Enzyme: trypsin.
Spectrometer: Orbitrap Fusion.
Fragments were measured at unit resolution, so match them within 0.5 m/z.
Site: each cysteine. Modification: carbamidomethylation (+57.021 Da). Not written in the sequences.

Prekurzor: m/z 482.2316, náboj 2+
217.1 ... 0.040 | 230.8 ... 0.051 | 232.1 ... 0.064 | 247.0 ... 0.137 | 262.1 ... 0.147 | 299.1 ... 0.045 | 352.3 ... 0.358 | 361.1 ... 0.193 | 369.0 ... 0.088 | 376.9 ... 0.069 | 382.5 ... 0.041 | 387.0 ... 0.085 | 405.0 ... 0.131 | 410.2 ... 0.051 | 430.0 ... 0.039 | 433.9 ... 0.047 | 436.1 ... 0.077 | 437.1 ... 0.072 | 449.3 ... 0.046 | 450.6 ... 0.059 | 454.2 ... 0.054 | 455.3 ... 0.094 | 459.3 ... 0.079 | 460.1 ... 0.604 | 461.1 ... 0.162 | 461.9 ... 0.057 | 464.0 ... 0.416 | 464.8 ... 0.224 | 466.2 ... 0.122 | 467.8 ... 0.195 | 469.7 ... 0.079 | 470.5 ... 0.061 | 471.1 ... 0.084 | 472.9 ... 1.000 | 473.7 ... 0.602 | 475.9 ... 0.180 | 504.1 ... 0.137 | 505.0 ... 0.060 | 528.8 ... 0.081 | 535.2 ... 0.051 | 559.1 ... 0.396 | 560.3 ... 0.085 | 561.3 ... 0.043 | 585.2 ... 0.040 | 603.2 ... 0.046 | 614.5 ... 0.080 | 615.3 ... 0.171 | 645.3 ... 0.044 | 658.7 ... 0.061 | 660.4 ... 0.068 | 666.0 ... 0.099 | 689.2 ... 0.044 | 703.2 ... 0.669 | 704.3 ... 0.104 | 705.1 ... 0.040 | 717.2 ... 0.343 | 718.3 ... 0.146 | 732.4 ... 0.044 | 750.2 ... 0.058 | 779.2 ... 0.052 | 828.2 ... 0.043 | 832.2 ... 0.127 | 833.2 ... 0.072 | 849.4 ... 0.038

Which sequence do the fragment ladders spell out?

The precursor at m/z 482.2316, charge 2+, has a neutral mass of 962.449 Da.

y series from the C-terminal end, starting value H2O + H+ (19.018):
y2 232.1: +213.1 = a gap that may be G + R, or N + V (this step gives no order)
y3 361.1: +129.0 = E
y4 460.1: +99.0 = V
y5 559.1: +99.0 = V
y6 660.4: +101.3 = T
y7 717.2: +56.8 = G
y8 832.2: +115.0 = D
Going from the last y ion to the whole peptide (MH+): 131.3 = M

b ions read from the N-terminal end; the starting point is a proton (1.007):
b2 247.0: +246.0 = a gap that may be D + M, or F + V, or M(+15.99) + V (this step gives no order)
b4 405.0: +158.0 = a gap that may be A + S, or G + T (this step gives no order)
b5 504.1: +99.1 = V
b6 603.2: +99.1 = V
From the end of the b ladder to the whole peptide (MH+, less water): 342.2 = a gap that may be R + W (this step gives no order)

That gives MDGTVVE[gap 213.1]; these steps do not settle the rest.

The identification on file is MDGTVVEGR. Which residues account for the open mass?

213.1 Da is GR, whose residues add up to 213.123.
Whole peptide: calculated 962.449 Da, measured 962.449.

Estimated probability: 0.99
Marked peaks: {"y2": 232.1, "b2": 247.0, "y3": 361.1, "b4-18": 387.0, "b4": 405.0, "y4": 460.1, "y4 isotope": 461.1, "precursor-18^2+": 472.9, "b5": 504.1, "b5 isotope": 505.0, "y5": 559.1, "y5 isotope": 560.3, "b6-18": 585.2, "b6": 603.2, "y6": 660.4, "y7": 717.2, "y7 isotope": 718.3, "y8": 832.2, "y8 isotope": 833.2}